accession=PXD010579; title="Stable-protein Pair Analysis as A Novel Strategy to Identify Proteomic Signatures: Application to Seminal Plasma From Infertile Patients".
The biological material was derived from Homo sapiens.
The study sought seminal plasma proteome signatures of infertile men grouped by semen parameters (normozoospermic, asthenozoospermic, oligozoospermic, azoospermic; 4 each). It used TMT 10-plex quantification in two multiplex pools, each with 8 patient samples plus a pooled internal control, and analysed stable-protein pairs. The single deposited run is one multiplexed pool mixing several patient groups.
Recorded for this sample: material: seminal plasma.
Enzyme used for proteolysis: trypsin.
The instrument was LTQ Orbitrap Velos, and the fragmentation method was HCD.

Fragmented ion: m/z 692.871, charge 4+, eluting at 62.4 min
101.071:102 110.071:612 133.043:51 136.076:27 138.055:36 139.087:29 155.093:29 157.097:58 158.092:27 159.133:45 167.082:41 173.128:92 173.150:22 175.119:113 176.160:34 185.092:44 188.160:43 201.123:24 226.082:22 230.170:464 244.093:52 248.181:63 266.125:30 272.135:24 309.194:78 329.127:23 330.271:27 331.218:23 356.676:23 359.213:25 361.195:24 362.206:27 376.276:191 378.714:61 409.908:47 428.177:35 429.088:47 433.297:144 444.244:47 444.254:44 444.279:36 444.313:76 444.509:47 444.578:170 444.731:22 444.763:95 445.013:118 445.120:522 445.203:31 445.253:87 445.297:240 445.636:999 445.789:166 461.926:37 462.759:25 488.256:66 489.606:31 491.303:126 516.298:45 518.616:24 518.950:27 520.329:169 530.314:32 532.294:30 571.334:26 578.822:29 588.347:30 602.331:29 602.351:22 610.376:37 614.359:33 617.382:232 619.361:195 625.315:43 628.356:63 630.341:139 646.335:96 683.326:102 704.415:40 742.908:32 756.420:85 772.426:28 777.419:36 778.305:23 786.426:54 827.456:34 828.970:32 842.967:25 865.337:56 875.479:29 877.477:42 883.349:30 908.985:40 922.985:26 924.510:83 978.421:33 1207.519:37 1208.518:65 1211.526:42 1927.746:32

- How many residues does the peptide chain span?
  The peptide is 18 residues long.

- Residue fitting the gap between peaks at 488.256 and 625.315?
  The residue matching the gap of 137.059 is histidine (H), residue mass 137.059.

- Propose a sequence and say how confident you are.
  (tmt)-EEHSSK(tmt)VQTSLC(cam)PAHQDK(tmt)
Assignment confidence: 99%

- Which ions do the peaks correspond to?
  101.07 -> imm Q; 110.07 -> imm H; 133.04 -> imm C(cam); 230.17 -> intact tag; 329.13 -> C(cam)PA internal; 331.22 -> a1; 356.68 -> b4++; 359.21 -> b1; 376.28 -> y1; 378.71 -> y4++; 461.93 -> b8+++; 462.76 -> y6++; 488.26 -> b2; 491.30 -> y2; 578.82 -> b6++; 602.33 -> y3-NH3; 619.36 -> y3; 625.32 -> b3; 628.36 -> b7++; 742.91 -> b9++; 756.42 -> y4; 777.42 -> b10-H2O++; 786.43 -> b10++; 827.46 -> y5; 842.97 -> b11++; 922.99 -> b12++; 924.51 -> y6

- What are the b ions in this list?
  b1, b2, b3, b4, b6, b7, b8, b9, b10, b11 and b12.